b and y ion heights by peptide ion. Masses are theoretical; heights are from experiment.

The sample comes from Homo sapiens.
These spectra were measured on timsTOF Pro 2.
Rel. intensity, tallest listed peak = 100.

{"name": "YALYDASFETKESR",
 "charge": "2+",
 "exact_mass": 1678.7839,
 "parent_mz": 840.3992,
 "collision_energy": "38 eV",
 "mass_to_charge": [235.108,348.192,620.336,983.479,1169.543],
 "rel": [100,88,36,16,39],
 "annotation": ["b2","b3","y5","y8","y10"]}

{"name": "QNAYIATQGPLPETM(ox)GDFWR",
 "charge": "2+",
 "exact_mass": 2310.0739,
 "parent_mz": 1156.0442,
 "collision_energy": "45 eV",
 "mass_to_charge": [314.146,477.209,590.293,661.330,680.315,762.378,890.437,947.458,1154.494,1157.595,1364.630,1631.773],
 "rel": [100,45,12,67,25,51,43,75,44,40,41,35],
 "annotation": ["b3","b4","b5","b6","y5","b7","b8","b9","y9","b11","y11","b15"]}

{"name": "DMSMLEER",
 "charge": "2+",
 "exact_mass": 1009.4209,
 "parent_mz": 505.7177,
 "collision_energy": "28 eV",
 "mass_to_charge": [247.075,304.162,334.107,433.204,465.147,546.288,578.231,677.329,707.274,764.361,895.401],
 "rel": [8,10,9,23,3,33,6,31,8,100,6],
 "annotation": ["b2","y2","b3","y3","b4","y4","b5","y5","b6","y6","y7"]}

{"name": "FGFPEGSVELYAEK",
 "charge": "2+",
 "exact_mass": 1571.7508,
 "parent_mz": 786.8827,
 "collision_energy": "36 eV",
 "mass_to_charge": [205.097,276.155,347.193,352.166,449.218,510.256,578.261,623.340,635.282,722.314,752.383,821.383,851.451,938.483,950.425,995.504,1063.510,1124.547,1221.600,1226.573,1368.668,1425.690,1426.652],
 "rel": [20,76,88,70,24,72,60,22,31,4,73,19,26,38,24,96,4,85,100,16,16,28,31],
 "annotation": ["b2","y2","y3","b3","b4","y4","b5","y5","b6","b7","y6","b8","y7","y8","b9","y9","b10","y10","y11","b11","y12","y13","b13"]}

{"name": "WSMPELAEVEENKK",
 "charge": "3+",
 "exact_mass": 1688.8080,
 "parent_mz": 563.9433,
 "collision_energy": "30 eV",
 "mass_to_charge": [274.119,324.172,389.251,473.746,502.212,643.335,647.336,708.856,744.339,746.404,752.372,875.447,944.418,946.484,1059.568,1188.611,1285.663],
 "rel": [16,47,100,45,56,71,40,68,27,36,43,37,29,42,58,25,53],
 "annotation": ["b2","y5++","y3","y8++","b4","y11++","y5","y12++","b6","y6","y13++","y7","b8","y8","y9","y10","y11"]}

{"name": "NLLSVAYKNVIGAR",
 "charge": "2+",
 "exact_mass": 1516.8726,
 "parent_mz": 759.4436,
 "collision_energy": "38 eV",
 "mass_to_charge": [228.134,303.178,341.218,416.262,428.250,515.330,527.319,598.356,629.373,757.468,761.419,920.531,991.568,1003.557,1090.637,1177.669,1215.710,1290.753],
 "rel": [57,96,53,66,58,60,69,82,79,100,48,69,77,23,80,47,28,32],
 "annotation": ["b2","y3","b3","y4","b4","y5","b5","b6","y6","y7","b7","y8","y9","b9","y10","y11","b11","y12"]}

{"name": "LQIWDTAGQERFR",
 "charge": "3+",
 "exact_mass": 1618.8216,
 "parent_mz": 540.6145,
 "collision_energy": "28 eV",
 "mass_to_charge": [242.150,355.234,432.228,478.288,482.752,540.265,541.313,633.305,689.847,723.362,735.390,753.876,792.411,863.448,1079.523,1265.602],
 "rel": [43,14,13,20,55,79,13,82,100,25,9,20,6,3,30,11],
 "annotation": ["b2","b3","y7++","y3","y8++","y9++","b4","y10++","y11++","b12++","y5","y12++","y6","y7","y9","y10"]}

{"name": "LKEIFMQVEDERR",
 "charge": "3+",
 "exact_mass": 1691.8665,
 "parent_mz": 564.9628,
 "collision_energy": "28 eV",
 "mass_to_charge": [331.220,371.229,460.263,531.753,605.288,661.830,726.351,762.422,790.398,1062.500],
 "rel": [25,36,7,6,34,34,100,25,71,6],
 "annotation": ["y2","b3","y3","y8++","y9++","y10++","y11++","b6","y12++","y8"]}

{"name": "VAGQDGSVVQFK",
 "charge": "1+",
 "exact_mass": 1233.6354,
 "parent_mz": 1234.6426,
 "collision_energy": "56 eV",
 "mass_to_charge": [422.240,521.308,615.273,620.377,707.409,714.342,764.430,813.410,879.457,941.469,1007.516,1064.537,1088.537,1135.574],
 "rel": [73,50,69,47,58,67,100,62,28,24,52,44,13,31],
 "annotation": ["y3","y4","b7","y5","y6","b8","y7","b9","y8","b10","y9","y10","b11","y11"]}

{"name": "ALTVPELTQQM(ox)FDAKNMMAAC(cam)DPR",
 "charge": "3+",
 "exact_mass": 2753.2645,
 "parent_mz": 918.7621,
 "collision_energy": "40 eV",
 "mass_to_charge": [272.172,286.176,385.245,387.199,482.297,547.229,689.304,690.297,724.424,820.344,837.349,902.451,951.385,965.407,1015.931,1033.491,1065.427,1072.473,1081.589,1136.995,1185.521,1235.055,1242.057,1285.579],
 "rel": [45,100,34,19,40,20,17,16,17,26,28,26,16,23,26,18,4,26,21,25,91,25,30,34],
 "annotation": ["y2","b3","b4","y3","b5","y4","y6","y12++","b7","y7","y14++","b16++","y8","y16++","y17++","b18++","y9","y18++","b10","y19++","y20++","y21++","b22++","y22++"]}

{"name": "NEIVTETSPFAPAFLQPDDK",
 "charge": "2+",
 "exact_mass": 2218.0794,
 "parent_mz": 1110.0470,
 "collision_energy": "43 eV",
 "mass_to_charge": [244.093,357.177,456.245,474.219,557.293,602.278,686.336,715.362,787.383,862.430,874.415,933.468,1030.520,1101.557,1118.536,1189.573,1345.679,1357.663,1432.711,1504.732,1533.758,1662.801],
 "rel": [9,38,58,100,24,66,37,25,54,5,42,19,67,21,18,27,24,16,21,10,14,10],
 "annotation": ["b2","b3","b4","y4","b5","y5","b6","y6","b7","y7","b8","y8","y9","y10","b10","b11","y12","b13","y13","b14","y14","y15"]}

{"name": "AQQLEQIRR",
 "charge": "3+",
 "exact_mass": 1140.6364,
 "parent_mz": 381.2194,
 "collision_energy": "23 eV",
 "mass_to_charge": [286.685,351.206,407.748,441.246,471.778,535.807,572.363,701.405,814.489],
 "rel": [23,23,50,19,100,70,25,16,12],
 "annotation": ["y4++","y5++","y6++","b4","y7++","y8++","y4","y5","y6"]}

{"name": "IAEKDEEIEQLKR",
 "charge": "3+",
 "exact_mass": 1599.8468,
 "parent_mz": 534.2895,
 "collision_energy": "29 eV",
 "mass_to_charge": [303.214,314.171,337.203,393.745,416.298,442.266,458.267,464.735,522.788,544.357,557.293,580.301,644.349,673.399,686.336,708.870,713.875,744.389,786.483,815.378,915.526,928.462,1044.568,1057.505,1159.595,1185.563],
 "rel": [18,8,17,19,23,19,22,23,14,9,6,13,36,23,14,31,13,100,18,34,12,14,13,14,9,2],
 "annotation": ["y2","b3","y5++","y6++","y3","b4","y7++","b8++","y8++","y4","b5","y9++","y10++","y5","b6","y11++","b12++","y12++","y6","b7","y7","b8","y8","b9","y9","b10"]}